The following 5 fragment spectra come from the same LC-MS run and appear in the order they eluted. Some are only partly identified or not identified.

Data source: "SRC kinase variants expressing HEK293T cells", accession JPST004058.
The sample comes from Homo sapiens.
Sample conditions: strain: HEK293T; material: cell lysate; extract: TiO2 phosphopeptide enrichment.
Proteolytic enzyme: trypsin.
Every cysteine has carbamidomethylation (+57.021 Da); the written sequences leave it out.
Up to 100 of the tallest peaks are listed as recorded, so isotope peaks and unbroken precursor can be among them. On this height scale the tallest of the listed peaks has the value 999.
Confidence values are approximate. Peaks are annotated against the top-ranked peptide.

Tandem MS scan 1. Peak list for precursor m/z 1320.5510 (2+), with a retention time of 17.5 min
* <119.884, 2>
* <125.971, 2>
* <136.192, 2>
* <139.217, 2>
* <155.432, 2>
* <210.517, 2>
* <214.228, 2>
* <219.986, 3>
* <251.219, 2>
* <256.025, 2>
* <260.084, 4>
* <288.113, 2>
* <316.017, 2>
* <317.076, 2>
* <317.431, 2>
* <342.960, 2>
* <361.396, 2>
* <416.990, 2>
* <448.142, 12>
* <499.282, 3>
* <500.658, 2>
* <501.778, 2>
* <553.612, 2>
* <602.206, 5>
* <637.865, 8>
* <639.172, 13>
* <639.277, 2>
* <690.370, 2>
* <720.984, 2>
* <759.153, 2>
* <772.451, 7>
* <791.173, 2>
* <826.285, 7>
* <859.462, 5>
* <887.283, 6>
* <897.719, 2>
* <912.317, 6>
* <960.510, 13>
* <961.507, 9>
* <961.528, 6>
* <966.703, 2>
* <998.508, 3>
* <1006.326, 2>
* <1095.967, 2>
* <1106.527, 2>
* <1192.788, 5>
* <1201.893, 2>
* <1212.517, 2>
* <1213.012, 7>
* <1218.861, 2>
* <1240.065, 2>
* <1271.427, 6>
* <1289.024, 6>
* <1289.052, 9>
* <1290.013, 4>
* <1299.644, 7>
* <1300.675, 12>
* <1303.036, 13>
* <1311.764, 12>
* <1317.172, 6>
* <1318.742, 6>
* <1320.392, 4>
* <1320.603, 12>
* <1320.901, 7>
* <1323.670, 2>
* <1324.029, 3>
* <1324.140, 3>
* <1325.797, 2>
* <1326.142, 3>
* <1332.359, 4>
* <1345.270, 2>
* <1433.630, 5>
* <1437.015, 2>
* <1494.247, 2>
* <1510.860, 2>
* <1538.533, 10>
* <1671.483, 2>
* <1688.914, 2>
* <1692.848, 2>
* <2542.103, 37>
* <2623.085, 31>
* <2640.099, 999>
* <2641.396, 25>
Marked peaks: 859.462 -> y7; 960.510 -> y8; 1300.675 -> y12; 912.317 -> b9; 1538.533 -> b15; 499.282 -> y4-NH3; 2640.099 -> precursor; 961.507 -> y8 13C
Sequences that fit:
1. M[Oxidation]AEESSSSSSSSS[Phospho]PTAATSQQQQLK, probability 20%
2. M[Oxidation]AEESSSSSSS[Phospho]SSPTAATSQQQQLK, probability 5%
3. M[Oxidation]AEESSSSSSSS[Phospho]SPTAATSQQQQLK, probability 5%
4. M[Oxidation]AEESSSSSS[Phospho]SSSPTAATSQQQQLK, probability 5%

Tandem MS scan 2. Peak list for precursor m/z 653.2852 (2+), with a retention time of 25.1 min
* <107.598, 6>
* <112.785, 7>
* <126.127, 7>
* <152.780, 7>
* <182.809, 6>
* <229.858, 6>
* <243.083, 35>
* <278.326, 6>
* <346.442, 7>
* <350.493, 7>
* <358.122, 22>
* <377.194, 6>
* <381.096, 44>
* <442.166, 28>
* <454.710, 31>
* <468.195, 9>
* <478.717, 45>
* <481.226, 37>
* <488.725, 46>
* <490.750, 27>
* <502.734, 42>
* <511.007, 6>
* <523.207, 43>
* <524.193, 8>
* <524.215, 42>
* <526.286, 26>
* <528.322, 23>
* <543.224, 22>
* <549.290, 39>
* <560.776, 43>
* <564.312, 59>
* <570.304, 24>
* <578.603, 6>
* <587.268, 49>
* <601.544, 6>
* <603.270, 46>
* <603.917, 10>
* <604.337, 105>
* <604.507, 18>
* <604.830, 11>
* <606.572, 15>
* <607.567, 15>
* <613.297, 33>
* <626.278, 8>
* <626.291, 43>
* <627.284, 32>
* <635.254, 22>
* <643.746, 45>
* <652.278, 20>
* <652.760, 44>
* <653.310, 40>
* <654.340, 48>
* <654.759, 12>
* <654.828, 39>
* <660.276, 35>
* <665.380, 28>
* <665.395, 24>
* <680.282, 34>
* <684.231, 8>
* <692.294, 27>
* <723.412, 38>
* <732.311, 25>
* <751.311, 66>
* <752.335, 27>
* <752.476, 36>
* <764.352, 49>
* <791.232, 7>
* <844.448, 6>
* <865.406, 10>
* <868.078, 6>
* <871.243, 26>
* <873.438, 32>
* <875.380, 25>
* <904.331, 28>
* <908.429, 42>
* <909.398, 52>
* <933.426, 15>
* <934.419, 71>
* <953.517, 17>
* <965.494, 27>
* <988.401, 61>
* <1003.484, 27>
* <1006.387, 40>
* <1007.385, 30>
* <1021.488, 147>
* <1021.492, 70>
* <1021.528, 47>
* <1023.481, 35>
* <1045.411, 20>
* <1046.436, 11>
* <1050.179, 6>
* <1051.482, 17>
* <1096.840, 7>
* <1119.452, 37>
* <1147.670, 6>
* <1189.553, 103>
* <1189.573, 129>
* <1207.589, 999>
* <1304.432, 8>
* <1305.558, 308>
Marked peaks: 442.166 -> y3; 626.291 -> y5; 1006.387 -> y7; 1119.452 -> y8; 543.224 -> b4; 680.282 -> b5; 751.311 -> b6; 528.322 -> y5-H3PO4; 665.380 -> y6-H3PO4; 454.710 -> y7-H3PO4^2+; 1021.488 -> y8-H3PO4; 560.776 -> y9-H3PO4^2+; 933.426 -> b8-H3PO4; 1305.558 -> precursor; 1007.385 -> y7 13C
Sequences that fit:
1. SVIY[Phospho]HALS[Phospho]QK, probability 90%
Mods: phosphorylation on Y4 and phosphorylation on S8 | Calculated monoisotopic mass: 1304.5567 Da | Backbone bonds with an ion: 6 of 9 | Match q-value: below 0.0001 | Order taken from the database: S1-V2, S8-K10

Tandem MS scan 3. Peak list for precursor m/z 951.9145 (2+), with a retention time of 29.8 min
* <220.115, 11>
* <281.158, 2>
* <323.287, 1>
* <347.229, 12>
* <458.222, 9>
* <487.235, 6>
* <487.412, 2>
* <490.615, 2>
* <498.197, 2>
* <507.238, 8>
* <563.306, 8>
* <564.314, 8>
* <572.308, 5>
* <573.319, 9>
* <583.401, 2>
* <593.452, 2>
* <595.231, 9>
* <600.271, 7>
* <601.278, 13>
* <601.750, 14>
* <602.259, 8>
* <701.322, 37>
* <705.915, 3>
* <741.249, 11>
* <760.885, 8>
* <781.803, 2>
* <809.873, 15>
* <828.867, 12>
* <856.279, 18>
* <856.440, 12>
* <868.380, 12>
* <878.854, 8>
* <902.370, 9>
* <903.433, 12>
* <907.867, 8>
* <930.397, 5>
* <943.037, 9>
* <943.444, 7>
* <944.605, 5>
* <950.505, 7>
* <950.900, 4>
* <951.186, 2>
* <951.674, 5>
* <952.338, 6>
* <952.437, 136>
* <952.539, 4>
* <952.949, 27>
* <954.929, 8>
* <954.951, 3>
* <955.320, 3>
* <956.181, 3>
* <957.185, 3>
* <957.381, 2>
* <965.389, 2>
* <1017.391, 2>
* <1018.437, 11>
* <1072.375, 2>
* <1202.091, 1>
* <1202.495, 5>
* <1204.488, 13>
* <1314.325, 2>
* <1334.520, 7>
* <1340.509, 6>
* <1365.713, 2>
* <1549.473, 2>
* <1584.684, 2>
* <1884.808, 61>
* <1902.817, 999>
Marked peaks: 347.229 -> y3; 563.306 -> y5; 1202.495 -> y10; 601.750 -> y10^2+; 902.370 -> y15^2+; 600.271 -> b5; 701.322 -> b6; 965.389 -> b8; 1340.509 -> b11; 878.854 -> b15^2+; 1902.817 -> precursor
Sequences that fit:
1. VHTDFTPS[Phospho]PYDTDSLK, probability 25%
2. VHTDFTPSPY[Phospho]DTDSLK, probability 20%
3. VHTDFTPSPYDT[Phospho]DSLK, probability 10%

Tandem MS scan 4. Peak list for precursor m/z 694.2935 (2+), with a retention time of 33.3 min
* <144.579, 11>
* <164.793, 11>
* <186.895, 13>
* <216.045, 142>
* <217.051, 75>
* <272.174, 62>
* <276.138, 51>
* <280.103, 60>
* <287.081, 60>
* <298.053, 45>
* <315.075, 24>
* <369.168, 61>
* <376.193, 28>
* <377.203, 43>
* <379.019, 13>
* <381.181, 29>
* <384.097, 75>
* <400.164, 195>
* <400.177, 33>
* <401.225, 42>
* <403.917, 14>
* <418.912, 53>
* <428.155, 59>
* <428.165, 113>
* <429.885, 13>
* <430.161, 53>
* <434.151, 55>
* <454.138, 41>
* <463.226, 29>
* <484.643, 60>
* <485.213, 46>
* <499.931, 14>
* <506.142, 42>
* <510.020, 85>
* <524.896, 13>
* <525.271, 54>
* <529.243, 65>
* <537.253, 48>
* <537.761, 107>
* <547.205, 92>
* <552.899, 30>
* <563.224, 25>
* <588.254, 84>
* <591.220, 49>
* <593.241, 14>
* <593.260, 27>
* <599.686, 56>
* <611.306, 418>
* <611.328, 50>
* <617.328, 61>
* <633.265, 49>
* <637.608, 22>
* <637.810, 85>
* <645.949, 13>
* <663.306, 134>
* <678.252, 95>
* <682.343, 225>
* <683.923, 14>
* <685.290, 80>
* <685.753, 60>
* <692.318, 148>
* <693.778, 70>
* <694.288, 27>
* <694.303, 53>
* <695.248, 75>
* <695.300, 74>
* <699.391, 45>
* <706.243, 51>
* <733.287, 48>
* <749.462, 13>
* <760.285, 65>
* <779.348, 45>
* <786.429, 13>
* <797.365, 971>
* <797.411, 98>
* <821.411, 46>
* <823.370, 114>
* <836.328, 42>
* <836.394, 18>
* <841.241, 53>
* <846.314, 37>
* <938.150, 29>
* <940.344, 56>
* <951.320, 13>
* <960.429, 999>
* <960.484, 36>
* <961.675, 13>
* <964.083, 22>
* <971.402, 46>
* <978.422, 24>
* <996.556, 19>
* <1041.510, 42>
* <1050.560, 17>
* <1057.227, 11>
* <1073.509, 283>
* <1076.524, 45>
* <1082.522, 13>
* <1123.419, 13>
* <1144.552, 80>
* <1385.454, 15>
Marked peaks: 377.203 -> y3; 611.306 -> y5; 682.343 -> y6; 797.365 -> y7; 960.429 -> y8; 1073.509 -> y9; 537.253 -> y9^2+; 1144.552 -> y10; 315.075 -> b2; 428.155 -> b3; 591.220 -> b4; 706.243 -> b5; 779.348 -> y7-H2O; 846.314 -> b7-H2O; 216.045 -> a1; 287.081 -> a2; 400.164 -> a3; 563.224 -> a4; 678.252 -> a5; 685.290 -> precursor-H2O^2+
Sequences that fit:
1. Y[Phospho]ALYDASFETK, probability 99%
Mods: phosphorylation on Y1 | Calculated monoisotopic mass: 1386.5745 Da | Backbone bonds with an ion: 7 of 10 | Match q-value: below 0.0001 | Order taken from the database: S7-F8, E9-K11

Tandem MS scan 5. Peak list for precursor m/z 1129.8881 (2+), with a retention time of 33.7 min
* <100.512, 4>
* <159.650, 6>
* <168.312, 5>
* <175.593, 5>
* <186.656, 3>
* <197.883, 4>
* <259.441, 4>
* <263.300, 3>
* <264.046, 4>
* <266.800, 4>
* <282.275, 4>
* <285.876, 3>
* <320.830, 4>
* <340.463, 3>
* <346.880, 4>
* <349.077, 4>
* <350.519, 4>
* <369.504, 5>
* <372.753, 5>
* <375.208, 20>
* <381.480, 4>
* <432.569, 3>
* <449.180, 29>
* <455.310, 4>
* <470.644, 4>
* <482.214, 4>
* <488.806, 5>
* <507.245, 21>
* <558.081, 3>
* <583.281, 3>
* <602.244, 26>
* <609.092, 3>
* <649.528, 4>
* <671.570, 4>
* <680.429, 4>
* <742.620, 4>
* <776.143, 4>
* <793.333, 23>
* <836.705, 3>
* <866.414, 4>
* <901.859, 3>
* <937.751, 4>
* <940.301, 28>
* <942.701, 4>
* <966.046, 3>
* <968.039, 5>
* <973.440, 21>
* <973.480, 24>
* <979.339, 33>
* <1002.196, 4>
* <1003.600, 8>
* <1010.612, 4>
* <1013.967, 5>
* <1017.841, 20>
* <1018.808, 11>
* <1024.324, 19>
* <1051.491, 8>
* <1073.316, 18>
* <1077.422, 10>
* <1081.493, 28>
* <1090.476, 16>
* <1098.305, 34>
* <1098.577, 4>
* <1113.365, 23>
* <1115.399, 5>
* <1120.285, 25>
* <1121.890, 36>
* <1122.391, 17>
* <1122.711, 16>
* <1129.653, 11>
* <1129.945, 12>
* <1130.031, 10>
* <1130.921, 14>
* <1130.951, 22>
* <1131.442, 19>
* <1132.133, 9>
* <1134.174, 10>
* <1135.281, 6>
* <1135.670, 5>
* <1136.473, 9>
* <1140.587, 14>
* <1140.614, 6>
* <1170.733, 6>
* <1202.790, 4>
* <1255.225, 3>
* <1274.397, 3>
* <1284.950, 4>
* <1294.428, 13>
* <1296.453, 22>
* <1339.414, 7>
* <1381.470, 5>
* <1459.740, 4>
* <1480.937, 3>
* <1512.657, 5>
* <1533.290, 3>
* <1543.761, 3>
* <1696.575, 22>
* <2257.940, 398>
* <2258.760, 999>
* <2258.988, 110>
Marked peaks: 979.339 -> y14^2+; 449.180 -> b3; 1294.428 -> b9; 1381.470 -> b10; 2258.760 -> precursor
Sequences that fit:
1. WDFDTQEEY[Phospho]SEY[Phospho]MNNK, probability 25%
2. WDFDTQEEY[Phospho]S[Phospho]EYMNNK, probability 15%
3. WDFDT[Phospho]QEEYSEY[Phospho]MNNK, probability 10%
4. WDFDT[Phospho]QEEYS[Phospho]EYMNNK, probability 5%